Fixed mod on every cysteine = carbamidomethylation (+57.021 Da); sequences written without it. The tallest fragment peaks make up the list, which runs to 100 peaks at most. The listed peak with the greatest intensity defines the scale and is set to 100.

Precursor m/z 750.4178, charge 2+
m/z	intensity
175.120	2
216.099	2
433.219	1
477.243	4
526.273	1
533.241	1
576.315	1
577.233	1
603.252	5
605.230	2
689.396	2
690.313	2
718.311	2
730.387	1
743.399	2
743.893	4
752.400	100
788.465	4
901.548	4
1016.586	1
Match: (+43.01)-GQIQEIVLVGGSTR
Assignment confidence: 90%
Mods: carbamylation on the N-terminus; Matched intensity: 12%; Bond coverage: 6 of 13; Taxon: Homo sapiens; Observed mass: 1498.821 Da; Stretches of unproven order: G1-E5, G10-T13
Peak identities:
ion	m/z
y(9)	901.55
y(5)	477.24
y(8)	788.47
y(1)	175.12
y(7)	689.40
y(6)	576.32

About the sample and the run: Species of origin: Homo sapiens. Digestion of the proteins employed trypsin. Fragmentation mode: HCD.